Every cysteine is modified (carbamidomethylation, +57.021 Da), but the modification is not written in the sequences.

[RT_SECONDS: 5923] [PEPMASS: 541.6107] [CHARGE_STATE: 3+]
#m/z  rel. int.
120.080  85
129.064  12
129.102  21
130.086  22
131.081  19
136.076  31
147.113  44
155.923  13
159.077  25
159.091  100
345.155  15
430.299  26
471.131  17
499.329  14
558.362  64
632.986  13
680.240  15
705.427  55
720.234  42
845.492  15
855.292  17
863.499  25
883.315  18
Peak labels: 147.113 -> y1 +K; 430.299 -> y4 +GLL; 558.362 -> y6 +GA; 705.427 -> y7 +F; 863.499 -> y9 +GT; 159.077 -> b2 +TG; 345.155 -> b3 +W; 129.102 -> y1-H2O; 130.086 -> y1-NH3; 845.492 -> y9-H2O; 131.081 -> a2; 129.064 -> internal GA; 120.080 -> imm. F; 159.091 -> imm. W
Putative peptide: TGWGETQGTFGAGLLK
Confidence: high
Modifications: none | Elemental formula: C73H111N19O23 | Mass error: +0.2 ppm | From protein: Plasminogen (PLG, P00747) | Peptide ends: one end was not made by the enzyme | Residues whose order the peaks leave open: T1-G2, G4-Q7, G8-T9, G11-A12, G13-L15

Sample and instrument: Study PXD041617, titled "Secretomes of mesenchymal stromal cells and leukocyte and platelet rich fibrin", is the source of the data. The sample material stems from Homo sapiens. The sample: material: L-PRF conditioned medium; extract: conditioned medium, 3 kDa ultrafiltration. Proteolytic enzyme: trypsin. Fragmentation by HCD; spectra measured on LTQ Orbitrap Elite.